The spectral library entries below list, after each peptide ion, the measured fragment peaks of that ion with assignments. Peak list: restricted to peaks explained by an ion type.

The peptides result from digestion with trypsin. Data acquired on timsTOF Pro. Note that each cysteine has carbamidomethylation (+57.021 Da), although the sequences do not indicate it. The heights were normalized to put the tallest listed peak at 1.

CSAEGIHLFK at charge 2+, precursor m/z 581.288
294.178: 0.177 = y2
308.168: 0.459 = internal GIH
319.103: 0.288 = b3
407.264: 0.144 = y3
422.236: 0.169 = y7++
437.209: 0.138 = internal EGIH
544.323: 0.867 = y4
600.241: 0.477 = b6-H2O
618.254: 0.169 = b6
657.409: 0.167 = y5
714.421: 0.934 = y6
727.318: 0.222 = a7
755.304: 0.502 = b7
825.458: 0.222 = y7-H2O
843.462: 0.531 = y7
914.502: 1.000 = y8
1001.543: 0.480 = y9
P(correct): 99%

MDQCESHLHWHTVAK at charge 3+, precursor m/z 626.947
418.271: 0.085 = y4
555.322: 0.395 = y5
564.797: 0.119 = y9++
574.283: 0.121 = internal HLHW
608.320: 0.153 = y10++
672.843: 0.119 = y11++
741.404: 0.309 = y6
744.340: 0.138 = y12-NH3++
752.854: 0.217 = y12++
753.354: 0.281 = y12++ 13C
878.461: 0.559 = y7
1001.369: 0.083 = b8
1615.736: 1.000 = y13-NH3
1729.769: 0.206 = y14-H2O
1747.785: 0.529 = y14
P(correct): 99%